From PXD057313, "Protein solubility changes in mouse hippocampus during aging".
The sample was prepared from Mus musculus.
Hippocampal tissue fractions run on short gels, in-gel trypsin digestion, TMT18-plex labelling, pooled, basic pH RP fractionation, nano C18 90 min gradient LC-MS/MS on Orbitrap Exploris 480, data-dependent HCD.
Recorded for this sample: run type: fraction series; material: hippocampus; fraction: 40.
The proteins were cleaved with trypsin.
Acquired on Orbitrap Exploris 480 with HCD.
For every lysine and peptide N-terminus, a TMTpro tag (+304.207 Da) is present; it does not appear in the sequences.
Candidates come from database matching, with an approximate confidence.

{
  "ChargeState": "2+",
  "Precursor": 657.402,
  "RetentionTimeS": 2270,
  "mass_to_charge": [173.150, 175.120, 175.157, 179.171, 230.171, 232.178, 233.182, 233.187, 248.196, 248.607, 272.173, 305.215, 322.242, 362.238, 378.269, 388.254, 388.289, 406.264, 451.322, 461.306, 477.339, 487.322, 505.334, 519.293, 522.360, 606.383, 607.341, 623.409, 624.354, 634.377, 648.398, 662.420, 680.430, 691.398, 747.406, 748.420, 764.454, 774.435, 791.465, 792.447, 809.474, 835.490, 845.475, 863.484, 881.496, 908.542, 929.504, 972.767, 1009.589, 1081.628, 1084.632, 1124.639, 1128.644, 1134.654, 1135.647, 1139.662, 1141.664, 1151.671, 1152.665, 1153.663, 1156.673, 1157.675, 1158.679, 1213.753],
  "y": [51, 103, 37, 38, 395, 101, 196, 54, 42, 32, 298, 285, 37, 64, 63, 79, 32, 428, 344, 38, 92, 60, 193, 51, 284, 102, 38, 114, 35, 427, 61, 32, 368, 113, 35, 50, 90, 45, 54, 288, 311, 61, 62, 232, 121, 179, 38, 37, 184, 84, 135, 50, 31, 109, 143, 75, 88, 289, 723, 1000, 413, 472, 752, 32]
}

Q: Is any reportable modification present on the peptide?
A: No, none to report.

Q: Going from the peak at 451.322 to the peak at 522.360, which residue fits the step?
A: Between the peaks lies a gap of 71.038, matching alanine (A), for which the residue mass is 71.037.

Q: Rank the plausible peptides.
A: TVEGTAK
Confidence: confident

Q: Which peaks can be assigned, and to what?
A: b1 at 406.264, b3 at 634.377, y4 at 680.430, y1 at 451.322, y5 at 809.474, b5 at 792.447, whole tag at 305.215, y2 at 522.360, b6 at 863.484, b2 at 505.334, y6 at 908.542, y3 at 623.409, b4 at 691.398, a3 at 606.383, a2 at 477.339, a5 at 764.454, a1 at 378.269, b6-18 at 845.475, prec-18^2 at 648.398, a6 at 835.490, b2-18 at 487.322, y5-18 at 791.465, b5-18 at 774.435, y4-18 at 662.420